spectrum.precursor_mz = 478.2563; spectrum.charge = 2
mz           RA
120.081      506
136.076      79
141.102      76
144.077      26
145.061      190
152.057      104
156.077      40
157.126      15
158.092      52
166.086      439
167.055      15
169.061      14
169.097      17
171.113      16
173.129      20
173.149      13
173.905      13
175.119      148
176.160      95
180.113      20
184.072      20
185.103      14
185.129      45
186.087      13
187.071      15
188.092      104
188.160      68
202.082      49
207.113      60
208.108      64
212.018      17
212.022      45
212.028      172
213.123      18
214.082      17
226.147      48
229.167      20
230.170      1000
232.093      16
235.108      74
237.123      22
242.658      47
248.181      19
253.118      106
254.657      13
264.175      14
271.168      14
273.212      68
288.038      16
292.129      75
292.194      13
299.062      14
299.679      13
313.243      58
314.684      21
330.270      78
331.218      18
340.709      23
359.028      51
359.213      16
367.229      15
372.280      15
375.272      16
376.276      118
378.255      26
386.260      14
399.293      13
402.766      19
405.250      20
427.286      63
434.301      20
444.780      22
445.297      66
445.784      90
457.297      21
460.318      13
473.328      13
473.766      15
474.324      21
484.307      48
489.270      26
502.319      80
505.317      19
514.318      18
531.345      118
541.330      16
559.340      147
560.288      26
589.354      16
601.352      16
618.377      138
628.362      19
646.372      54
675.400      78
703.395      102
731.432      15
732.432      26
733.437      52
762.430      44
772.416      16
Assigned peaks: imm(F) (120.08) | y1 (166.09) | int SGG-H2O (184.07) | int SGG (202.08) | int SGS-H2O (214.08) | whole tag (230.17) | int SGS (232.09) | y2-H2O (235.11) | y2 (253.12) | b4-H2O++ (271.17) | y3-H2O (292.13) | b5-H2O++ (314.68) | a1 (330.27) | b2-H2O (427.29) | b2 (445.30) | a3 (474.32) | b3-H2O (484.31) | b3 (502.32) | a4 (531.35) | b4-H2O (541.33) | b4 (559.34) | a5 (618.38) | b5-H2O (628.36) | b5 (646.37) | a6 (675.40) | b6 (703.40) | b7-H2O (772.42)
Best candidate: K(tmt)SGGSGSF (70%); (tmt)-KSGGSGSF (5%)
Positional isomers that this scan does not fully resolve.
Observed mass: 954.498 Da

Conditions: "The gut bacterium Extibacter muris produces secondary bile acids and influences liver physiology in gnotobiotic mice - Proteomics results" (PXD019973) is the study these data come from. Species: Mus musculus. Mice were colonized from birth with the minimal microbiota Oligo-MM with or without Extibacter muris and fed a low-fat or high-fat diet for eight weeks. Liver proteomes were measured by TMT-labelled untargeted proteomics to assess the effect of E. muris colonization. Experimental condition: material: liver. Peptides were generated by digestion with trypsin. Analysis was carried out on Q Exactive HF.